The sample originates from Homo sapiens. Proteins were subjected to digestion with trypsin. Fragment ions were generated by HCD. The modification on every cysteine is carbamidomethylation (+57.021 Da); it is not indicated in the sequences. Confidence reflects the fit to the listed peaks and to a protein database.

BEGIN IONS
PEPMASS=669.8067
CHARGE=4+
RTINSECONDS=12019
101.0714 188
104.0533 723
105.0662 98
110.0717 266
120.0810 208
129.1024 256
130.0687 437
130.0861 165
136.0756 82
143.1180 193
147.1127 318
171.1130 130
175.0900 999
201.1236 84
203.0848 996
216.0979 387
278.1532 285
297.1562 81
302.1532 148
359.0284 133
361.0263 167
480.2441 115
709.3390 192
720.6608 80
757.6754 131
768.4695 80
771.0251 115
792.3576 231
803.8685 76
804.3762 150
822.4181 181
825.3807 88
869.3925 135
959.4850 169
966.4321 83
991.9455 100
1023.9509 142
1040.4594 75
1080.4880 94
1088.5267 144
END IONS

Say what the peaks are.
147.1127 [y(1) +K], 278.1532 [y(2) +M], 709.3390 [y(6)], 822.4181 [y(7) +L], 959.4850 [y(8) +H], 480.2441 [y(8)^2], 1088.5267 [y(9) +E], 803.8685 [y(14)^2], 869.3925 [y(15)^2 +M], 966.4321 [y(17)^2 +GH], 1023.9509 [y(18)^2 +D], 1080.4880 [y(19)^2 +I], 720.6608 [y(19)^3], 792.3576 [y(21)^3 +SQ], 825.3807 [y(22)^3 +V], 203.0848 [b(2) +MA], 302.1532 [b(3) +V], 129.1024 [y(1)-H2O], 130.0861 [y(1)-NH3], 991.9455 [y(18)-CH4SO^2], 175.0900 [a(2)], 143.1180 [internal AV-CO], 171.1130 [internal AV], 216.0979 [internal SQ], 101.0714 [Q immonium], 104.0533 [M immonium], 110.0717 [H immonium]

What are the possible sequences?
1. MAVSQIDGHMSGQM[Oxidation]VEHLMNSVMK - fairly high, 85%
2. MAVSQIDGHM[Oxidation]SGQMVEHLMNSVMK - very low, 15%

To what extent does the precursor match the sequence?
Theory gives m/z 669.8072; the error is then -0.8 ppm.

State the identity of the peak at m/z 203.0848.
At m/z 203.0848 the ion is b(2), which denotes the first 2 residues (MA), charge 1+.